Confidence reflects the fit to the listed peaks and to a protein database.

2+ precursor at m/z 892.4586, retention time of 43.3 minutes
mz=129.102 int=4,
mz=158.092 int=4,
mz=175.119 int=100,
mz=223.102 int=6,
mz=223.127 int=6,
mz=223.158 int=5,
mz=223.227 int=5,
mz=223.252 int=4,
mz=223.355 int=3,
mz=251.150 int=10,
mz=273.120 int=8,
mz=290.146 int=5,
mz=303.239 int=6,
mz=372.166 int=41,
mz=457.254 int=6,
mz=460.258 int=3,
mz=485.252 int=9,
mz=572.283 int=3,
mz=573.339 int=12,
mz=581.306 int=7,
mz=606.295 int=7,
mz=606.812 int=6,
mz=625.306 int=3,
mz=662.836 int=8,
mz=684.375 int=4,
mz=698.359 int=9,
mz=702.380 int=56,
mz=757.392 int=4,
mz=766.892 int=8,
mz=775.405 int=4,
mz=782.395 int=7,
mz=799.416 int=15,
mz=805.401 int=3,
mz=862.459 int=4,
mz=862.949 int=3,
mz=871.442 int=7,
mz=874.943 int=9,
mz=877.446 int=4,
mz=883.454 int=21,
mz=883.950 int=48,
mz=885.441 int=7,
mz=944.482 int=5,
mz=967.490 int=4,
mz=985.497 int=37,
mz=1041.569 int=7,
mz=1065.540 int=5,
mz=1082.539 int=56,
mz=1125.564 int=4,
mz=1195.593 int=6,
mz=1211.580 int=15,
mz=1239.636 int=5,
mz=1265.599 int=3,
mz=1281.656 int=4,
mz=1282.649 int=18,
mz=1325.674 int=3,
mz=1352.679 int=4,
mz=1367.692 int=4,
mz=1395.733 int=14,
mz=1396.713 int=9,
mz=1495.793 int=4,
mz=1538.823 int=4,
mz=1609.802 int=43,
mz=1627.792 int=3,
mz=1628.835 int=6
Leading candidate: YAHLSARPADEIAVDR [confident, 99%]
Molecular formula: C77H122N24O25
Calculated mass: 1782.9013 Da
Mass error: +0.8 ppm
Matched intensity: 79%
Bonds covered: 11 of 15
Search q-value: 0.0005
Source protein: Fascin (FSCN1, Q16658)
Residues: 152-167
Peak annotations: y1-NH3 = 158.09; y1 = 175.12; internal-HL-CO = 223.16; internal-HL = 251.15; y2-NH3 = 273.12; y2 = 290.15; b3 = 372.17; a4 = 457.25; y4 = 460.26; b4 = 485.25; b5 = 572.28; y5 = 573.34; b11 2+ = 606.30; b6-H2O = 625.31; b12 2+ = 662.84; y6-H2O = 684.38; b13 2+ = 698.36; y6 = 702.38; y14-NH3 2+ = 766.89; y14 2+ = 775.41; b7-NH3 = 782.40; b7 = 799.42; b15 2+ = 805.40; prec-H2O 2+ = 883.45; prec-NH3 2+ = 883.95; y9-H2O = 967.49; y9 = 985.50; b10 = 1082.54; b11 = 1211.58; y12-H2O = 1281.66; y12-NH3 = 1282.65; y13-NH3 = 1395.73; b15 = 1609.80

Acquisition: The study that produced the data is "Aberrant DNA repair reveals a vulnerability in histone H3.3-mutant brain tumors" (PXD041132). Species of origin: Homo sapiens. Recorded for this sample: strain: U2OS; material: cells (histone gel bands from total extract). Enzyme used for proteolysis: trypsin. Acquired on Q Exactive HF with HCD.